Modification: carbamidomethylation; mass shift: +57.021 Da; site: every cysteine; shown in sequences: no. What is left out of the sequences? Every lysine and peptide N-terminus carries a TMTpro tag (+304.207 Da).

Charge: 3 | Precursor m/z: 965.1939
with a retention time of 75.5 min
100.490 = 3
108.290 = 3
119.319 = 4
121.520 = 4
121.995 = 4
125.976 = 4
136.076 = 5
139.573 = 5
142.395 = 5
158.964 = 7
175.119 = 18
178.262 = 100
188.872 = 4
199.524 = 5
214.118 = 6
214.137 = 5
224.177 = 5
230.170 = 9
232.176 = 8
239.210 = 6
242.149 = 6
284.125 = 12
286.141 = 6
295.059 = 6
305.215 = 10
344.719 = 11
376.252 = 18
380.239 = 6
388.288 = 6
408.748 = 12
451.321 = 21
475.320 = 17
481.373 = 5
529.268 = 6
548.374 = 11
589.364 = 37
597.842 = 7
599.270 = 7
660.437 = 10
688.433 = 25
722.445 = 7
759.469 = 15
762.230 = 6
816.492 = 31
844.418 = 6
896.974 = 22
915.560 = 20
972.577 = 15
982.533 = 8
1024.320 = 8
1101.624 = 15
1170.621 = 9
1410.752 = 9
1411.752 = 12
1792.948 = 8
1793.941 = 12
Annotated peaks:
| m/z | ion |
|---|---|
| 175.119 | y1 |
| 722.445 | y3 |
| 982.533 | y5 |
| 597.842 | y7^2 |
| 1410.752 | y9 |
| 1792.948 | y13 |
| 896.974 | y13^2 |
| 376.252 | b1 |
| 475.320 | b2 |
| 589.364 | b3 |
| 688.433 | b4 |
| 759.469 | b5 |
| 816.492 | b6 |
| 915.560 | b7 |
| 972.577 | b8 |
| 1101.624 | b9 |
| 660.437 | a4 |
| 214.118 | internal VN |
| 284.125 | internal GEP |
| 286.141 | internal VGE |
| 599.270 | internal PGEVTD |
| 305.215 | tag ion |
| 1411.752 | y9 M+1 |
| 1793.941 | y13 M+1 |
Best candidate: AVNVAGVGEPGEVTDVIEMKDR, probability 0.99
Calculated monoisotopic mass: 2892.5512 Da; Explained intensity: 53%; Taxon: Mus musculus; Observed mass: 2892.560 Da

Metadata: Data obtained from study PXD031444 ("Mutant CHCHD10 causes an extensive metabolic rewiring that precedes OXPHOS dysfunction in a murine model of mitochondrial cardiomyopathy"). Sample: Mus musculus. Sample details: material: heart. Proteolytic enzyme: trypsin. Setup: Orbitrap Fusion Lumos, HCD.